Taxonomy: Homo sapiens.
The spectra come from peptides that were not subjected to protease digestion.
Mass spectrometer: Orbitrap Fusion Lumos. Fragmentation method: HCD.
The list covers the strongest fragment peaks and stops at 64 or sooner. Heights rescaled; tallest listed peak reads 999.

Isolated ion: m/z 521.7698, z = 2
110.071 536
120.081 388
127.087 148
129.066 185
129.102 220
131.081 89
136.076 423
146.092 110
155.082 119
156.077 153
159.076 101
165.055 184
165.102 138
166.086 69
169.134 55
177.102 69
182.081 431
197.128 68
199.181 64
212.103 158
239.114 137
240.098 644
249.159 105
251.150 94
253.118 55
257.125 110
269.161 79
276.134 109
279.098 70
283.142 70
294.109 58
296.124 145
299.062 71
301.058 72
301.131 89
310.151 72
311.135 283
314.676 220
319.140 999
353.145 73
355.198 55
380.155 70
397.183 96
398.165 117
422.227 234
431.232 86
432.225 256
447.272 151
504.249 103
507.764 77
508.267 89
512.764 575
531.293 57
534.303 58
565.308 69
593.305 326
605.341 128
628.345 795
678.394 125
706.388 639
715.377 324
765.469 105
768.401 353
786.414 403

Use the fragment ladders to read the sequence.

Precursor (2+) at m/z 521.7698: neutral mass 1041.525 Da.

Here is the y series, read from the C-terminus and starting from water plus a proton (19.018):
y1 182.081: +163.063 = Y
y2 319.140: +137.059 = H
y3 432.225: +113.085 = L/I
y4 531.293: +99.068 = V
y5 628.345: +97.052 = P
y6 715.377: +87.032 = S
y7 786.414: +71.037 = A
Final y -> MH+: 256.12 = a gap consistent with Q + Q

That gives <gap 256.12>ASPVLHY; these steps do not settle the rest. Each L may be isoleucine.

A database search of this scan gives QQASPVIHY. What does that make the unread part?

256.12: QQ, 256.117 by calculation
Calculated mass 1041.524 Da; observed 1041.525 Da.

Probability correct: 99%
Marked peaks: 319.140 is y2, 628.345 is y5, 240.098 is b2-NH3, 706.388 is b7-H2O, 512.764 is precursor-H2O^2, 110.071 is imm(H), 182.081 is y1, 136.076 is imm(Y), 786.414 is y7, 768.401 is y7-H2O, 593.305 is b6-H2O, 715.377 is y6, 311.135 is b3-NH3, 432.225 is y3, 422.227 is b8-H2O^2, 314.676 is y5^2, 447.272 is int PVIH, 239.114 is b2-H2O, 398.165 is b4-NH3, 257.125 is b2, 159.076 is int AS, 397.183 is b4-H2O, 251.150 is int IH, 131.081 is int AS-CO, 301.131 is y2-H2O, 431.232 is b8^2, 310.151 is b3-H2O, 197.128 is int PV, 531.293 is y4, 169.134 is int PV-CO, 355.198 is int ASPV